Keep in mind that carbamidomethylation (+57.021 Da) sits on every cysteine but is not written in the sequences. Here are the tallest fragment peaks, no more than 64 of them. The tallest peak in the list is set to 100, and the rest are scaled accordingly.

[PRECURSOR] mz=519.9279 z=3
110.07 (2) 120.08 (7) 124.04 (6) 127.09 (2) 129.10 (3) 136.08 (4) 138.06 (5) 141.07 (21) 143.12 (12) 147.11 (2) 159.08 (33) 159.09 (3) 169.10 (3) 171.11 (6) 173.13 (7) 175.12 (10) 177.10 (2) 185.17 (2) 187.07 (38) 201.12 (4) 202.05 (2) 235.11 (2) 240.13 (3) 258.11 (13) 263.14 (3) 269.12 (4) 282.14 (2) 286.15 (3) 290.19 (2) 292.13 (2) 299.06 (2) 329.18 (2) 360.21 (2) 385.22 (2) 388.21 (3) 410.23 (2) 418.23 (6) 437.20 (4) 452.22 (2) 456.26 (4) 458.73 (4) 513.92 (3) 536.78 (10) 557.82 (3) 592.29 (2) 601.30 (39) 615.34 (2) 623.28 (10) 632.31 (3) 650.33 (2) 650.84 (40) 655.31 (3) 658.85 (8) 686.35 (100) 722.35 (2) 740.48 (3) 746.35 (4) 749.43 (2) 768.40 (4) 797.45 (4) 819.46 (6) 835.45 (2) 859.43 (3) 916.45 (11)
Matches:
1. GEAVERPPVWMMR (99%)
Monoisotopic mass: 1556.7592 Da; Mass error: +1.7 ppm; Explained intensity: 69%; Backbone bonds with an ion: 9 of 12; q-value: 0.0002; Observed mass: 1556.762 Da
Annotated peaks:
AV-CO internal 143.12
a2 159.08
imm. W 159.09
AV internal 171.11
y1 175.12
b2 187.07
b3 258.11
ER internal 286.15
VER internal 385.22
y3 437.20
AVER internal 456.26
y7(2+) 458.73
p-H2O(3+) 513.92
y8(2+) 536.78
y9(2+) 601.30
y4 623.28
y10(2+) 650.84
y11(2+) 686.35
y5 722.35
y7 916.45

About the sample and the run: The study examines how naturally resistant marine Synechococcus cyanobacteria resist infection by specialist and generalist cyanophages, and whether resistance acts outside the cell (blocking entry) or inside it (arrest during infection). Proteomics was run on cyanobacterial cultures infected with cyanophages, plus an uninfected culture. Conditions of this sample: organism: Synechococcus; treatment: cyanophage infection. Proteins were subjected to digestion with trypsin. The instrument was Q Exactive, and the fragmentation method was HCD.